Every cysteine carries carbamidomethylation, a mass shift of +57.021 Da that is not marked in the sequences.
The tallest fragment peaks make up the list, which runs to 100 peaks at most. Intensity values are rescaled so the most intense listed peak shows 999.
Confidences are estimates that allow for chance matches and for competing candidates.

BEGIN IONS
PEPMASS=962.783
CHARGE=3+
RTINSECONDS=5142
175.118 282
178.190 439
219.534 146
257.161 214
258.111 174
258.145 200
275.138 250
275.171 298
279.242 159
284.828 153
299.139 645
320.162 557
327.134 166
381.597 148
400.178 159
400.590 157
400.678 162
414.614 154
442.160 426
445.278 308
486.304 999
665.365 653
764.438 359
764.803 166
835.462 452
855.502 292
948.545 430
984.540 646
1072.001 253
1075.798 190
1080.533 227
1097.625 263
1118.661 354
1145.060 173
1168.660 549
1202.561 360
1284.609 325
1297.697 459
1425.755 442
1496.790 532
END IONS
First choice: GVYYDESCNSDNLNHAVLAVGYGIQK (fairly high, 90%)
Modified residues: only the fixed ones
Elemental formula: C125H188N34O43S
Calculated mass: 2885.3290 Da
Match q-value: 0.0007
Protein match: Cathepsin K (CTSK, P43235)
Residues: 262-287
Order not fixed by the main ion series: G1-Y3, S7-H15, A16-V17, G21-Y22, G23-I24, Q25-K26
Ion assignments:
y2+: 275.17
y4+: 445.28
y6+: 665.37
y7+: 764.44
y8+: 835.46
y9+: 948.55
y11+: 1118.66
y20++: 1080.53
y21++: 1145.06
y22++: 1202.56
b3+: 320.16
y2-H2O+: 257.16
y2-NH3+: 258.15
y20-NH3++: 1072.00
int YYD: 442.16

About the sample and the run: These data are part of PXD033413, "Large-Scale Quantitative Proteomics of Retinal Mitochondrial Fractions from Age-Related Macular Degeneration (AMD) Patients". The material is from Homo sapiens. The protease here was trypsin. Run on Orbitrap Fusion Lumos.